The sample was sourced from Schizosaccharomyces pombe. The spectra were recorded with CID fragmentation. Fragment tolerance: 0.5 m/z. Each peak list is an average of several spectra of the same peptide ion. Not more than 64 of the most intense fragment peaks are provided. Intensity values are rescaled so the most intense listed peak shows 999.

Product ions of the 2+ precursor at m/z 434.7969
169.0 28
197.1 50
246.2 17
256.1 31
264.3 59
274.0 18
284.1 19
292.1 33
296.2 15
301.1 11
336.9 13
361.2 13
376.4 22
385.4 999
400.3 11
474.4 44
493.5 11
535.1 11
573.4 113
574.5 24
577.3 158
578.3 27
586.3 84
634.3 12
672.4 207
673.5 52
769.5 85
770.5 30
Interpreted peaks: a2 at 169.0 | b2 at 197.1 | b3 at 296.2 | y3 at 361.2 | y7-H2O++ at 376.4 | y7++ at 385.4 | y4 at 474.4 | y5 at 573.4 | y5 isotope at 574.5 | y6 at 672.4 | y6 isotope at 673.5 | y7 at 769.5 | y7 isotope at 770.5
Possible sequences:
- VPVVLTIK (confidence 99%)
Modified residues: none
Molecular formula: C42H77N9O10
Explained intensity: 77%
Protein match: PDZ domain-containing protein C23G3.12c (SPAC23G3.12c, Q9P7S1)
Protein positions: 932-939
Species: Schizosaccharomyces pombe
Residues whose order the peaks leave open: T6-K8